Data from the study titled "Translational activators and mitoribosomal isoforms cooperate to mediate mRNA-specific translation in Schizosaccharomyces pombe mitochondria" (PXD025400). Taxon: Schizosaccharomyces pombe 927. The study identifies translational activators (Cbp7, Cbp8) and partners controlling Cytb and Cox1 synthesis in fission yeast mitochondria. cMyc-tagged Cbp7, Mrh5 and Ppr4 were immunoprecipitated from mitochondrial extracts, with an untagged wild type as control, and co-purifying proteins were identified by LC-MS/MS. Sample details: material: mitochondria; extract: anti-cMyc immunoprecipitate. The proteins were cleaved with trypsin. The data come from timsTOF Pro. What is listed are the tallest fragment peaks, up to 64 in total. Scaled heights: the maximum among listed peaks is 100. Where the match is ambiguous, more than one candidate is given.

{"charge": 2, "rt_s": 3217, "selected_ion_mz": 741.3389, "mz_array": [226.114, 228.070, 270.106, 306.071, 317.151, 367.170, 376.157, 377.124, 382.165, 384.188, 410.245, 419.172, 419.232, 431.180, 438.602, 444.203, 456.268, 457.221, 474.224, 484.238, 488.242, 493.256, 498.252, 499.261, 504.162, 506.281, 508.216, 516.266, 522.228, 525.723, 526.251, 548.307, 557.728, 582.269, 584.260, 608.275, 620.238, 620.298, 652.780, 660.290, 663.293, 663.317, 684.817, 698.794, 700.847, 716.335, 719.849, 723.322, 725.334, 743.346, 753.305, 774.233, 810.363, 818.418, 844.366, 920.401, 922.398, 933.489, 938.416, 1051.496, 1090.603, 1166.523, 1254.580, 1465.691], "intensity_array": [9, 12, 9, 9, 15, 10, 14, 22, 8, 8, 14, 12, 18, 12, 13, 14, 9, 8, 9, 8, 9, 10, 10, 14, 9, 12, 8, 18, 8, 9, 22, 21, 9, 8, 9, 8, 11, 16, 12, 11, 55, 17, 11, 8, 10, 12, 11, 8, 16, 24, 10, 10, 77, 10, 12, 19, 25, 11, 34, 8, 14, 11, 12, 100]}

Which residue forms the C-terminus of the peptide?
The residue is lysine (K).

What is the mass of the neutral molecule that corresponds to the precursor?
The expression (m/z − 1.00728) × 2 evaluates to 1480.663 Da.

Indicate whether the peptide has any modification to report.
Modifications to report: none.

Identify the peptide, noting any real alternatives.
* EVSDIQFDETGNK [0.99]

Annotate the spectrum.
419.23 → y(4)
431.18 → b(4)
526.25 → y(9) 2+
663.29 → y(6)
810.36 → y(7)
920.40 → y(8)-H2O
938.42 → y(8)
1051.50 → y(9)
1166.52 → y(10)